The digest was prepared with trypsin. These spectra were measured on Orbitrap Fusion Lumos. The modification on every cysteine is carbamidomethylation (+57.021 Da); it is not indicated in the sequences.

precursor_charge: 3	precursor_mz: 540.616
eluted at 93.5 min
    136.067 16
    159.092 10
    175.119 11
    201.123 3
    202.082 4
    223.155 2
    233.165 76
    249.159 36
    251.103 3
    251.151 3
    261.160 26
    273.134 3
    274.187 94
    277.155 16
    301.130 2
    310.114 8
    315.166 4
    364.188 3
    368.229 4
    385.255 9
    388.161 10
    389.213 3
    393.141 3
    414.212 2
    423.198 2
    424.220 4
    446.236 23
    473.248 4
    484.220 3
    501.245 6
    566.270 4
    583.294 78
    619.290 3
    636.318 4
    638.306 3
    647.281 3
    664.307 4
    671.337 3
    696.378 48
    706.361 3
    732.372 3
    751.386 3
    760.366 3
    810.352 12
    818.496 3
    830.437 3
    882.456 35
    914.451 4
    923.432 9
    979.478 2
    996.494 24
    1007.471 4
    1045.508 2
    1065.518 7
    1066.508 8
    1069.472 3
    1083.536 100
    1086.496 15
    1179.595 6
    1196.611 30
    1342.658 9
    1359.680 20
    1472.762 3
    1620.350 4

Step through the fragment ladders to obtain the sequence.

Precursor neutral mass is 1618.826 Da (m/z 540.616, charge state 3+).

Beginning at water plus a proton (19.018), read the y ions from the C-terminus:
y1 175.119: +156.101 = R
y2 274.187: +99.068 = V
y3 389.213: +115.026 = D
y4 446.236: +57.023 = G
y5 583.294: +137.058 = H
y6 696.378: +113.084 = L/I
y7 882.456: +186.078 = W
y8 996.494: +114.038 = N
y9 1083.536: +87.042 = S
y10 1196.611: +113.075 = L/I
y11 1359.680: +163.069 = Y
y12 1472.762: +113.082 = L/I
Taking the last y ion from MH+ leaves 147.07 = F

From the N-terminus, the b series, with one proton (1.007) as its origin:
b2 261.160: +260.153 = possibly F + L/I (order not shown)
b3 424.220: +163.060 = Y

Spectrum assigned to FLYLSNWLHGDVR (calc. 1618.826 Da). The mass differences alone cannot distinguish L from I.

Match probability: 99%
Peak annotations:
159.092 imm W
175.119 y1
201.123 internal LS
202.082 internal SN
223.155 internal LH-CO
233.165 a2
249.159 internal LY-CO
251.151 internal LH
261.160 b2
273.134 internal NW-CO
274.187 y2
277.155 internal LY
301.130 internal NW
310.114 internal HGD
315.166 internal LSN
364.188 internal YLS
388.161 internal SNW
389.213 y3
414.212 internal NWL
423.198 internal LHGD
424.220 b3
446.236 y4
501.245 internal LSNW
566.270 y5-NH3
583.294 y5
671.337 y11-H2O²⁺
696.378 y6
882.456 y7
979.478 y8-NH3
996.494 y8
1065.518 y9-H2O
1066.508 y9-NH3
1083.536 y9
1179.595 y10-NH3
1196.611 y10
1342.658 y11-NH3
1359.680 y11
1472.762 y12